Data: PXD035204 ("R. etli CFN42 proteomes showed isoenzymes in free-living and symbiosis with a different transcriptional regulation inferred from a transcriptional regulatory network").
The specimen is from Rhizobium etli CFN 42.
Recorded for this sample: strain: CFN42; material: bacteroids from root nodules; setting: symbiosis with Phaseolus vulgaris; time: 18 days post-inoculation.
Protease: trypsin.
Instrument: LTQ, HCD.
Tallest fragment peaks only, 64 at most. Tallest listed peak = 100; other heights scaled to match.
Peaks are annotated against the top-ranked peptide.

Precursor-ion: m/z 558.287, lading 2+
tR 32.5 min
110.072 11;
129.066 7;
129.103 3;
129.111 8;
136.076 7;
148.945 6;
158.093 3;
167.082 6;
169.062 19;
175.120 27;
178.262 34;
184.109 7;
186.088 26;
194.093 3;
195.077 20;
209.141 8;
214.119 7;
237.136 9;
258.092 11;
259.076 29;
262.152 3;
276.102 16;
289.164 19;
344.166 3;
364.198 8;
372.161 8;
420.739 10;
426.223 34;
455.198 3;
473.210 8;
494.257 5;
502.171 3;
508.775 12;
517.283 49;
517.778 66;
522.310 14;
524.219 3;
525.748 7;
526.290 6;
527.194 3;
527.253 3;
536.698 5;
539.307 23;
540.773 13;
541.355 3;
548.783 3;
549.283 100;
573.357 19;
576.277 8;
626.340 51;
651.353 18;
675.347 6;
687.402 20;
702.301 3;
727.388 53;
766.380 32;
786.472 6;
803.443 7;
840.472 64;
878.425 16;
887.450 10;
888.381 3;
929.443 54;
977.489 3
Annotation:
- 175.120: y1
- 289.164: y2
- 426.223: y3
- 539.307: y4
- 626.340: y5
- 727.388: y6
- 364.198: y6 2+
- 840.472: y7
- 420.739: y7 2+
- 494.257: y8 2+
- 276.102: b2
- 158.093: y1-NH3
- 258.092: b2-H2O
- 259.076: b2-NH3
- 372.161: b3-NH3
- 473.210: b4-NH3
- 526.290: p-CH4SO 2+
- 549.283: p-H2O 2+
- 110.072: imm(H)
Ranking:
1. QM[Oxidation]LTSLHNR [0.99]
PTMs: oxidation on M2
Chemical formula: C45H78N16O15S
Monoisotopic mass: 1114.5553 Da
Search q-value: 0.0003
Measured neutral mass: 1114.559 Da
Order taken from the database: none